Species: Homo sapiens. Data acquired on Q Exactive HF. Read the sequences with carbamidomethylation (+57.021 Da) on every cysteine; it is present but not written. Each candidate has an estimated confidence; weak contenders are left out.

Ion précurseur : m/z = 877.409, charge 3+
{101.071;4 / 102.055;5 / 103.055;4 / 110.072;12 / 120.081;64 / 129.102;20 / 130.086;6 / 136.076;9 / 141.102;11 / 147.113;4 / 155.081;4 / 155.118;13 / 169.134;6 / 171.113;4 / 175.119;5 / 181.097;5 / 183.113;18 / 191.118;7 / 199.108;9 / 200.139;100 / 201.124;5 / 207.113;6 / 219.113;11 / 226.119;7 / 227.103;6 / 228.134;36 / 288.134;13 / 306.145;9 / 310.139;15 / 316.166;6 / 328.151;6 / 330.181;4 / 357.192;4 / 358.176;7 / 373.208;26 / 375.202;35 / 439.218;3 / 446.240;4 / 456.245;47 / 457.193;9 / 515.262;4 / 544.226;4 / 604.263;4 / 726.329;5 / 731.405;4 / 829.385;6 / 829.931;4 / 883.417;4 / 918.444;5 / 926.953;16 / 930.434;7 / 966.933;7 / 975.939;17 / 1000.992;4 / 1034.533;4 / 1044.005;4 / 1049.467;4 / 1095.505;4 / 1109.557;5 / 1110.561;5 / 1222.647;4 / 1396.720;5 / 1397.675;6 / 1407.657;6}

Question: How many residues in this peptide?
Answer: Peptide length = 22 residues.

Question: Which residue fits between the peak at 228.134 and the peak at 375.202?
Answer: The match is phenylalanine (F): gap 147.068, residue mass 147.068.

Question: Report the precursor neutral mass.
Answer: 2629.205 Da [(m/z − 1.00728) × 3].

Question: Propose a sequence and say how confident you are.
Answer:
- NLFASFPTEESSINYTFKT[Phospho]PEK (prob. 99%)

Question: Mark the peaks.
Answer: a2 200.139, immonium F 120.081, y4-H3PO4 456.245, b2 228.134, b3 375.202, y3 373.208, y1-H2O 129.102, int. SI-H2O 183.113, y16 2+ 975.939, y16-H3PO4 2+ 926.953, int. PTE-H2O 310.139, int. FAS-H2O 288.134, int. FA 219.113, int. PT 199.108, immonium Y 136.076, int. FAS 306.145, int. PTEE 457.193, y16-H2O 2+ 966.933, int. FA-CO 191.118, y7 930.434, b3-NH3 358.176, int. PE 227.103, int. PTE 328.151, y11 1407.657, y1-NH3 130.086, y6 829.385, immonium E 102.055, y9-H3PO4 isotope 1110.561, int. PT-H2O 181.097, y12-H3PO4 1396.720, y9-H3PO4 1109.557, int. SI 201.124, b5-H2O 515.262, y6-H3PO4 731.405, y1 147.113, int. PT-CO 171.113, y17 2+ 1049.467, b4 446.240, b3-H2O 357.192, int. PTEES 544.226, y10-H3PO4 1222.647, y18-H3PO4 2+ 1044.005

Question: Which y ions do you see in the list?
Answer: y1, y3, y6, y7, y11, y16 and y17.

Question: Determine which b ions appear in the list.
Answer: b2, b3 and b4.